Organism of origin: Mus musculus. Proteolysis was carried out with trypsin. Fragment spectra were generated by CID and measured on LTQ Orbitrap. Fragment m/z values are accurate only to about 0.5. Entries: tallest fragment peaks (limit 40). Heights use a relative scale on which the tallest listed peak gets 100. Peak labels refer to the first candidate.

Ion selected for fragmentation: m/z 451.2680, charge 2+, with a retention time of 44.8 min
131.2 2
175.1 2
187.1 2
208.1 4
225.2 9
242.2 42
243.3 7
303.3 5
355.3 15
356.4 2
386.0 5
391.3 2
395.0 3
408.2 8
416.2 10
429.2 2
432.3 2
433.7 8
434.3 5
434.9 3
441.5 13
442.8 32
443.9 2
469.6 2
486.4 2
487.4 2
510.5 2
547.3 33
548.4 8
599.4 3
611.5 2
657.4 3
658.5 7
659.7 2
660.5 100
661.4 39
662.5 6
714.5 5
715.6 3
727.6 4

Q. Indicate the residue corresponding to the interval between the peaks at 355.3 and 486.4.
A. A difference of 131.1 is observed; it matches methionine (M), residue mass 131.0.

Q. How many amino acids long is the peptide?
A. 7 amino acid residues.

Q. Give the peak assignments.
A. {"175.1": "y1 +R", "303.3": "y2 +Q", "416.2": "y3 +L", "547.3": "y4 +M", "660.5": "y5 +I", "395.0": "y6²⁺ +Q", "242.2": "b2 +LQ", "355.3": "b3 +I", "486.4": "b4 +M", "599.4": "b5 +L", "727.6": "b6 +Q", "225.2": "b2-NH3", "356.4": "b3 isotope", "548.4": "y4 isotope", "661.4": "y5 isotope"}

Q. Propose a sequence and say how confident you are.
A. LQIMLQR
Confidence: near certain, 99%

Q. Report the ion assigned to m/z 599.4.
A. m/z 599.4, ion b5, the first 5 residues (LQIML), charge 1+.

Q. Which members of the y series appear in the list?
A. y1, y2, y3, y4, y5 and y6.